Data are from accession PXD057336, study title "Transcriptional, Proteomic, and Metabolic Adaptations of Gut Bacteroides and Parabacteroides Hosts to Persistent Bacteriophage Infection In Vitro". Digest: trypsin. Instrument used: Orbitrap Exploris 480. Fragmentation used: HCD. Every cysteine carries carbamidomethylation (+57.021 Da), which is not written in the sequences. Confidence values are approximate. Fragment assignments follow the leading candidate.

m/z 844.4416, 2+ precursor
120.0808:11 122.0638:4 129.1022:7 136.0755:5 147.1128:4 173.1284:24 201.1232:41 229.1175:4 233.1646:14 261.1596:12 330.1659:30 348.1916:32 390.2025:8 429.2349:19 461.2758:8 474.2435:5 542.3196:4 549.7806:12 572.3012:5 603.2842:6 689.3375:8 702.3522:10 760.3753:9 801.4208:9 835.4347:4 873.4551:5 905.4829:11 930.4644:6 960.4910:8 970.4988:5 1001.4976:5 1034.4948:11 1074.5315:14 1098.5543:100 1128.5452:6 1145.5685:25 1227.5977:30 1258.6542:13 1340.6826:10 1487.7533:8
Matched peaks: y4 (474.2435); y5 +E (603.2842); y6 +V (702.3522); y7 +V (801.4208); y8 +E (930.4644); y9 +A (1001.4976); y10 +P (1098.5543); y10^2+ (549.7806); y11 +E (1227.5977); y12 +I (1340.6826); y13 +F (1487.7533); b2 +TV (201.1232); b3 +F (348.1916); b4 +I (461.2758); a2 (173.1284); p-H2O^2+ (835.4347); EV internal (229.1175); FI-CO internal (233.1646); FI internal (261.1596); FIE internal (390.2025); imm F (120.0808)
Possible sequences:
  TVFIEPAEVVEANNR	90%
Modifications: none; Elemental formula: C74H118N20O25; Theoretical neutral mass: 1686.8577 Da; Observed mass: 1686.869 Da; Residues the ladder does not order: T1-V2, A12-R15
Looks chimeric with: SLEVIANSLAGFNHSK, 2+, precursor 843.94. Ions: y1 (147.1128); b3 (330.1659); b4 (429.2349); b5 (542.3196); y6 (689.3375); y7 (760.3753); y8 (873.4551); y9 (960.4910); y10 (1074.5315); y11 (1145.5685); y12 (1258.6542)